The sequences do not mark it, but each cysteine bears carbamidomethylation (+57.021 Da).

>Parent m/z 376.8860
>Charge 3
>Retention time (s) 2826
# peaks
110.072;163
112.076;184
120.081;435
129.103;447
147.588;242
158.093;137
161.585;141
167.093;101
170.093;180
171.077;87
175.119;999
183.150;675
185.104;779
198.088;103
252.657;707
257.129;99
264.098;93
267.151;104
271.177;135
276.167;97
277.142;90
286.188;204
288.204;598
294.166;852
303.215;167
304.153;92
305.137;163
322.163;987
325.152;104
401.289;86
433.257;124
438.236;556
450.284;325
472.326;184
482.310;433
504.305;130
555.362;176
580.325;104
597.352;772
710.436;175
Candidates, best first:
1. (fo)-RHPIFFKR (0.80)
Matched peaks: [(110.072, "immonium H"), (120.081, "immonium F"), (158.093, "y1-NH3"), (161.585, "b2²⁺"), (175.119, "y1"), (185.104, "b1"), (286.188, "y2-NH3"), (294.166, "a2"), (303.215, "y2"), (304.153, "b2-H2O"), (305.137, "b2-NH3"), (322.163, "b2"), (433.257, "y3-NH3"), (450.284, "y3"), (580.325, "y4-NH3"), (597.352, "y4"), (710.436, "y5")]

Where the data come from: Sample from Homo sapiens. The study asks whether arginine methylation directly regulates AKT kinase activity and identifies PRMT5-mediated symmetric dimethylation of AKT1 at R391. For mass spectrometry, HA-AKT1 was expressed in HEK293T cells, immunoprecipitated, gel-purified and digested to map the methylation site. Conditions of this sample: strain: HEK293T; material: cells; genotype: HA-AKT1 overexpression; time: 48 h post transfection; extract: HA immunoprecipitation, AKT1 gel band. Digestion protease: trypsin. Tandem mass spectra were obtained on Orbitrap Fusion Lumos by means of HCD fragmentation.